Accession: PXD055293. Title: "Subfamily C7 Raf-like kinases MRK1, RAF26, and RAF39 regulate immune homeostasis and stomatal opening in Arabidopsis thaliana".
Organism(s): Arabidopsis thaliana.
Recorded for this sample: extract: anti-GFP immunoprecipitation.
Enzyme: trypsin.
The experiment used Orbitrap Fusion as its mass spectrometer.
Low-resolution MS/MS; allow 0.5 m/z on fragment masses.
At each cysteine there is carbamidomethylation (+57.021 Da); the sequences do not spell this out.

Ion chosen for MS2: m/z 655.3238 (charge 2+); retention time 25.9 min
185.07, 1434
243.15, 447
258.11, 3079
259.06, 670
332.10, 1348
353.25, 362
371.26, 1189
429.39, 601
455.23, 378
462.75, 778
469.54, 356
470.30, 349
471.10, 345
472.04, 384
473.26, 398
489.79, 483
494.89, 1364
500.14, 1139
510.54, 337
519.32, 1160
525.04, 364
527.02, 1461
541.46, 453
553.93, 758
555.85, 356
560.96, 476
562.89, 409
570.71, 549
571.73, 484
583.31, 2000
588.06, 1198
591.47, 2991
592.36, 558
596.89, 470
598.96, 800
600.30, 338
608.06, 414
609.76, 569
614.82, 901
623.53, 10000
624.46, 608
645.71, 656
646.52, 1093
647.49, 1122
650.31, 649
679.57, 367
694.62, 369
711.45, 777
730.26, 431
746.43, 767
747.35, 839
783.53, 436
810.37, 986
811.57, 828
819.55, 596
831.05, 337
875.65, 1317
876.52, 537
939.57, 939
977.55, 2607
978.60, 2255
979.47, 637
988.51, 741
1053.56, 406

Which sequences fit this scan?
{"AWLEVKGM[+15.9949]GM[+15.9949]R": "near certain, 99%"}

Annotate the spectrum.
583.31 = y5, 711.45 = y6, 810.37 = y7, 939.57 = y8, 527.02 = y9(2+), 258.11 = b2, 371.26 = b3, 500.14 = b4, 988.51 = b9, 494.89 = b9(2+), 353.25 = b3-H2O, 646.52 = precursor-H2O(2+)

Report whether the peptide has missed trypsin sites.
Yes, 1: after K6.